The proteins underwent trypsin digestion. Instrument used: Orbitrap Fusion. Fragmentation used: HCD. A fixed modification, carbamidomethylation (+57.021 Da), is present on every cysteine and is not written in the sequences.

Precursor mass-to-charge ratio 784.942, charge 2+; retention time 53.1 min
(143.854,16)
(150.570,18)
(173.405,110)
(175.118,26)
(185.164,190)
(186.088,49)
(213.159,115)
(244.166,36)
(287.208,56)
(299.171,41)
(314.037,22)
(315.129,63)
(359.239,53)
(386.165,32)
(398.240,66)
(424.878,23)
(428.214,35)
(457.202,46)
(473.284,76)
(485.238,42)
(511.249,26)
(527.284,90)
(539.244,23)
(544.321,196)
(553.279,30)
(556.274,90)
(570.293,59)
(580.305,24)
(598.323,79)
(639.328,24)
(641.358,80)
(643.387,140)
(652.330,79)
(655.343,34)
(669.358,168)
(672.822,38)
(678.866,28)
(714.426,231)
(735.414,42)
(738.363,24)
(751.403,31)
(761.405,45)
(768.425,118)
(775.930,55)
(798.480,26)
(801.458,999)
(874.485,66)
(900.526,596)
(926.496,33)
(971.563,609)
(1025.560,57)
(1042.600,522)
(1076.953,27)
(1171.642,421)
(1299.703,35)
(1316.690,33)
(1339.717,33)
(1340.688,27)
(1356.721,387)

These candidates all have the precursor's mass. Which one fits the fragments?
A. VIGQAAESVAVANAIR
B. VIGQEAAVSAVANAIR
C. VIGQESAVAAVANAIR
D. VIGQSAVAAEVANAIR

B. Per candidate, the matched b and y ions number 17 for A, 23 for B, 17 for C and 14 for D.

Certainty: very strong
Ion assignments:
| m/z | ion |
|---|---|
| 175.118 | y1 |
| 185.164 | a2 |
| 186.088 | int(GQ) |
| 213.159 | b2 |
| 299.171 | int(IGQ) |
| 315.129 | int(GQE) |
| 359.239 | y3 |
| 386.165 | int(GQEA) |
| 398.240 | b4 |
| 428.214 | int(IGQE) |
| 473.284 | y4 |
| 527.284 | b5 |
| 544.321 | y5 |
| 580.305 | b6-H2O |
| 598.323 | b6 |
| 641.358 | a7 |
| 643.387 | y6 |
| 652.330 | b7-NH3 |
| 669.358 | b7 |
| 678.866 | y14^2 |
| 714.426 | y7 |
| 735.414 | y15^2 |
| 751.403 | b8-NH3 |
| 768.425 | b8 |
| 775.930 | p-H2O^2 |
| 801.458 | y8 |
| 900.526 | y9 |
| 926.496 | b10 |
| 971.563 | y10 |
| 1025.560 | b11 |
| 1042.600 | y11 |
| 1171.642 | y12 |
| 1299.703 | y13 |
| 1356.721 | y14 |